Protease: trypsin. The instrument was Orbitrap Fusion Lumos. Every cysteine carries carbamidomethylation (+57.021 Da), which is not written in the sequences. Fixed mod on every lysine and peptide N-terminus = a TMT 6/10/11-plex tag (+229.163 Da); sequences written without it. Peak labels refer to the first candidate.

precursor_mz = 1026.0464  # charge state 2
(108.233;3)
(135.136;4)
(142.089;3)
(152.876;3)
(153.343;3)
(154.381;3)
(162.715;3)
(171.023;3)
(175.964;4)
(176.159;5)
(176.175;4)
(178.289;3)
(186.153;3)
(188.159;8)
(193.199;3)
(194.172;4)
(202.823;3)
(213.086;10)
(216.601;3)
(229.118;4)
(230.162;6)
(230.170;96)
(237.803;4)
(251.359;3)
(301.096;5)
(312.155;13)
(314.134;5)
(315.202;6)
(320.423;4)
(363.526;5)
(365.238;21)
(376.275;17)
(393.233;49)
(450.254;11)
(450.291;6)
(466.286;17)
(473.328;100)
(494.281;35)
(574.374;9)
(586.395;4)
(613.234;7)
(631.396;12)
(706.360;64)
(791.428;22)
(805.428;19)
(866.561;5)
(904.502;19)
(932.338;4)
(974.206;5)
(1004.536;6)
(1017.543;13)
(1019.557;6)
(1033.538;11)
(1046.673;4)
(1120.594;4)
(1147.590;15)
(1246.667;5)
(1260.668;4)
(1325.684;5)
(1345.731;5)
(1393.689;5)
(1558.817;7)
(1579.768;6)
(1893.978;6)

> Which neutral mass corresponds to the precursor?
2050.078 Da, found by subtracting 1.00728 from the m/z and multiplying the difference by 2.

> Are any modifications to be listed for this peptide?
No, there is none to report.

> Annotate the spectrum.
int. PD: 213.086
int. VE: 229.118
whole tag: 230.170
int. PDV: 312.155
int. TPD: 314.134
a1: 365.238
y1: 376.275
b1: 393.233
a2: 466.286
y2: 473.328
b2: 494.281
y3: 574.374
y4: 631.396
b4: 706.360
y5: 791.428
b5: 805.428
b6: 904.502
parent-NH3^2: 1017.543
b7: 1033.538
b8: 1147.590
y9: 1246.667
b9: 1260.668
y10: 1345.731

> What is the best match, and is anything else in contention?
YTPDVVENICGTPK
Confidence: 99%

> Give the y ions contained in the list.
y1, y2, y3, y4, y5, y9 and y10.

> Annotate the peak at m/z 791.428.
The peak at m/z 791.428 belongs to y5, i.e. the last 5 residues (CGTPK), charge 1+.

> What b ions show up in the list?
b1, b2, b4, b5, b6, b7, b8 and b9.

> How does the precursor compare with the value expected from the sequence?
The error is -1.4 ppm relative to the theoretical m/z of 1026.0478.